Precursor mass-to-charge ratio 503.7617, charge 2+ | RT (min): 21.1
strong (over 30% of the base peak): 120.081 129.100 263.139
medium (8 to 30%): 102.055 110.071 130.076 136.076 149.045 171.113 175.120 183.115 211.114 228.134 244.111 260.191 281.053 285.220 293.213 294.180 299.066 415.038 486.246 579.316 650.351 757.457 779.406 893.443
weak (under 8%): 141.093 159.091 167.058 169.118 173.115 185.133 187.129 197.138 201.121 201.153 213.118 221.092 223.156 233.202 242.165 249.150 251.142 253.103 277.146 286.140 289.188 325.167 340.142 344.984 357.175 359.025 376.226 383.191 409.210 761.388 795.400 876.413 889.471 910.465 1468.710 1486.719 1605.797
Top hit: LNEAGIDFK [0.99]
Modifications: none; Monoisotopic mass: 1005.5131 Da; Matched intensity: 22%; Stretches of unproven order: G5-I6, F8-K9
Identified fragments:
294.180  y2
409.210  y3
579.316  y5
650.351  y6
779.406  y7
893.443  y8
228.134  b2
357.175  b3
761.388  y7-H2O
876.413  y8-NH3
286.140  GID internal
102.055  E immonium
120.081  F immonium

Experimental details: Enzyme used for proteolysis: trypsin.